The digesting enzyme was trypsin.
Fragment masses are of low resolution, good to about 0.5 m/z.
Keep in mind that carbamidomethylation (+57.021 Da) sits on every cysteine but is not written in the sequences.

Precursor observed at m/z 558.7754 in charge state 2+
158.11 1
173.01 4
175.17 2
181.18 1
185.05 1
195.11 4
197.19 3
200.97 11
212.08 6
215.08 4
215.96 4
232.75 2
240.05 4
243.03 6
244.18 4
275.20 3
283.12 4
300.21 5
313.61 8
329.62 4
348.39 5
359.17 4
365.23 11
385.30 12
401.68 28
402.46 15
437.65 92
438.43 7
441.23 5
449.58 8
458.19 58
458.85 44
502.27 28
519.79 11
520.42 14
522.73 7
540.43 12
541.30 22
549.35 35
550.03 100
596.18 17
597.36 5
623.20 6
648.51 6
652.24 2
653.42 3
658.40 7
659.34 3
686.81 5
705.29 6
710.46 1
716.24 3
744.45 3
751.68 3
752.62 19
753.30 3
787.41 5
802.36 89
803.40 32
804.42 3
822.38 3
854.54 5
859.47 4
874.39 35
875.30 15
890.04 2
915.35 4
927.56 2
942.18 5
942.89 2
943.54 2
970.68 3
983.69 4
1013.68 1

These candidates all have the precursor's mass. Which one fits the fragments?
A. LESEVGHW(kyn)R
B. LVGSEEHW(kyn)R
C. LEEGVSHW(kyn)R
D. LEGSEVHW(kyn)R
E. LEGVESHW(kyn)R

LESEVGHW(kyn)R (A).

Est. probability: 0.90
Annotated peaks: {"y1-NH3": 158.11, "y1": 175.17, "a2": 215.08, "y2": 365.23, "y6-H2O 2+": 385.30, "y7 2+": 437.65, "b4-H2O": 441.23, "y3": 502.27, "y4-H2O or b5-NH3": 541.30, "parent-H2O 2+": 550.03, "y5": 658.40, "y5 iso1": 659.34, "y6": 787.41, "y7": 874.39, "y7 iso1": 875.30}